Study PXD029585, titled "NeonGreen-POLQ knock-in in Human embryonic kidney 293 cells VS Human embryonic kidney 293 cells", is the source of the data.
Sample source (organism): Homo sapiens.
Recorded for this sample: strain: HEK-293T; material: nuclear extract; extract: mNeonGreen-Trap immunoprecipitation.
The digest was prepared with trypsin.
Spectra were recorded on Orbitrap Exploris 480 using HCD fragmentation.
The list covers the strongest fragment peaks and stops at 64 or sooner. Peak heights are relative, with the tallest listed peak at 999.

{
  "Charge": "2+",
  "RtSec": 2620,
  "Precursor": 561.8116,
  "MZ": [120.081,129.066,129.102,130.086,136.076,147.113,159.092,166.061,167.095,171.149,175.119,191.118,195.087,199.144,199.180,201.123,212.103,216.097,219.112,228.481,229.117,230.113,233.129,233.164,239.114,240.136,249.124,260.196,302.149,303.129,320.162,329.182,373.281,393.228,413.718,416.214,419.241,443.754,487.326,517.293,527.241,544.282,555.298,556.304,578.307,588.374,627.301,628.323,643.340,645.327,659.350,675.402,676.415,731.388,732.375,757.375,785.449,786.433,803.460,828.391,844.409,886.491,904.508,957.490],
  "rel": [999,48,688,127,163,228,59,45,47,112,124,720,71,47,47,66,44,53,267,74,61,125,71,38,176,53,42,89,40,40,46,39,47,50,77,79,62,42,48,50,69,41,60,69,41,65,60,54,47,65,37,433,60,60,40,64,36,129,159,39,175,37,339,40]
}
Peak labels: 147.113 = y(1) +K; 260.196 = y(2) +I; 373.281 = y(3) +L; 487.326 = y(4) +N; 588.374 = y(5) +T; 675.402 = y(6) +S; 803.460 = y(7) +Q; 904.508 = y(8) +T; 219.112 = b(2) +AF; 320.162 = b(3) +T; 129.102 = y(1)-H2O; 130.086 = y(1)-NH3; 785.449 = y(7)-H2O; 786.433 = y(7)-NH3; 393.228 = y(7)-H2O^2+; 886.491 = y(8)-H2O; 443.754 = y(8)-H2O^2+; 302.149 = b(3)-H2O; 191.118 = a(2); 212.103 = int. TQ-H2O; 216.097 = int. QS; 230.113 = int. TQ; 249.124 = int. FT; 303.129 = int. STN; 329.182 = int. TNL; 416.214 = int. STNL; 120.081 = imm(F)
Potential peptides:
1. AFTQSTNLIK	very strong, 99%
Molecular formula: C50H83N13O16
Explained intensity: 67%
Backbone bonds with an ion: 8 of 9
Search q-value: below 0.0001
From protein: Zinc finger protein 629 (ZNF629, Q9UEG4)
Protein positions: 242-251
Protein's organism: Homo sapiens
Neutral mass: 1121.609 Da
Order not shown by the fragments: A1-F2